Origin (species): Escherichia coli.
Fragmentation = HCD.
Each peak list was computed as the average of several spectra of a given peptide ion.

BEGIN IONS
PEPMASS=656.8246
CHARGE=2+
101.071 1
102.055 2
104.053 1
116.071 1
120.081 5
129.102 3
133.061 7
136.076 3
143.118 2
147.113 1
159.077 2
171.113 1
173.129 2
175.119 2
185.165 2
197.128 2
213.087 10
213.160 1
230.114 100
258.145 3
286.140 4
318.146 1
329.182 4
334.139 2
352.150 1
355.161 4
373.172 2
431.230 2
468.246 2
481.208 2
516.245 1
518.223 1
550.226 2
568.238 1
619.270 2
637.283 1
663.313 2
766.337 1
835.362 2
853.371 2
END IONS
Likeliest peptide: DGISYTFSIVPN
Estimated probability: 0.99
Mods: none
Elemental formula: C60H89N13O20
Theoretical neutral mass: 1311.6347 Da
Explained intensity: 84%
Bond coverage: 6 of 11
Protein match: Formate acetyltransferase 1 (pflB, P09373)
Position in protein: 662-673
Stretches of unproven order: D1-I3, Y5-T6, F7-I9
Identified fragments: immonium F = 120.081, y1 = 133.061, immonium Y = 136.076, internal GI-CO = 143.118, internal GI = 171.113, internal IV-CO = 185.165, internal VP = 197.128, y2-NH3 = 213.087, internal IV = 213.160, y2 = 230.114, a3 = 258.145, b3 = 286.140, y3 = 329.182, internal SYT-H2O = 334.139, internal SYT = 352.150, b4-H2O = 355.161, b4 = 373.172, b5-H2O = 518.223, b6-H2O = 619.270, b6 = 637.283, b7-H2O = 766.337, b8-H2O = 853.371